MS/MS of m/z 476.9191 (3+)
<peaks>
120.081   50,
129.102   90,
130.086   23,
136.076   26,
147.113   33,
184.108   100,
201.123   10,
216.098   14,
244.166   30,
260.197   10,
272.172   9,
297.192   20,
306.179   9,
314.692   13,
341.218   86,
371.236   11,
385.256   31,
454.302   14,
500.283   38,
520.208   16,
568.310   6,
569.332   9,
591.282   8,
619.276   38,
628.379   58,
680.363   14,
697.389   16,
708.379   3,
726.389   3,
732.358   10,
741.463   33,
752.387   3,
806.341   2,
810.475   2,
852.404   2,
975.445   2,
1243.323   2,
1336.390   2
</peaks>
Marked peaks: y1-18 129.102; y1-17 130.086; y1 147.113; y2 244.166; y3 341.218; y4 454.302; b4 520.208; y5 569.332; a5 591.282; b5 619.276; y6-17 680.363; y6 697.389; b6 732.358; y7 810.475; b8 975.445
Ranking:
1) M[+15.9949]KEDVLQDLPPK: 0.99
Chemical formula: C62H105N15O21S
Calculated mass: 1427.7330 Da
Precursor error: +1.7 ppm
Backbone bonds with an ion: 8 of 11
Source protein: TATA-binding protein-associated factor 172 (BTAF1, O14981)
Residues whose order the peaks leave open: M1-D4

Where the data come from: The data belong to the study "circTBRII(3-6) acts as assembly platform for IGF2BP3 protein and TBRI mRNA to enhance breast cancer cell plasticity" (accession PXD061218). Organism of origin: Homo sapiens. Protein cleavage by trypsin. Instrument: Orbitrap Exploris 480; fragmentation: HCD.